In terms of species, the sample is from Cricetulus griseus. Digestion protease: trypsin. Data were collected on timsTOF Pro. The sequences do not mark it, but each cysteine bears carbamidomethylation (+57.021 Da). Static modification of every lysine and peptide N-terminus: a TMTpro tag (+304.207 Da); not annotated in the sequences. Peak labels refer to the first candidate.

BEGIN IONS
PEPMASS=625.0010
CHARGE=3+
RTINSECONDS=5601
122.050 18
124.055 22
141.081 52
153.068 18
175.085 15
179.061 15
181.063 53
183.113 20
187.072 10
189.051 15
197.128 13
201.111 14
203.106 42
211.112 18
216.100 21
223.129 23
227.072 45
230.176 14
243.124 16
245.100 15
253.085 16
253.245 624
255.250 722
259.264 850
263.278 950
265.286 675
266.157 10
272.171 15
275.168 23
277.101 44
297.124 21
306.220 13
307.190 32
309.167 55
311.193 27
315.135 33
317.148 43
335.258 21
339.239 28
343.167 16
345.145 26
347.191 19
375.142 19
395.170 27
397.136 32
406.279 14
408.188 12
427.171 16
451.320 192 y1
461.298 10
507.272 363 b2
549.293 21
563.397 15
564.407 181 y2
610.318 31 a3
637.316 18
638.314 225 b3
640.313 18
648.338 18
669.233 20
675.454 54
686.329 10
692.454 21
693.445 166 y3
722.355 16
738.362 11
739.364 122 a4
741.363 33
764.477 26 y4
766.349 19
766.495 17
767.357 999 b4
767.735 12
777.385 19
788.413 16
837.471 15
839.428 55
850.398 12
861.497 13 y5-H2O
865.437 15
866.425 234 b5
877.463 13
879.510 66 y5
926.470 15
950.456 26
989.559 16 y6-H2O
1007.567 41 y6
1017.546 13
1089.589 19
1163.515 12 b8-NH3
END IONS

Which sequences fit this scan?
SDMEVQDAELK, confident

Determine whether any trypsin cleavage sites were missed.
Missed cleavages: none.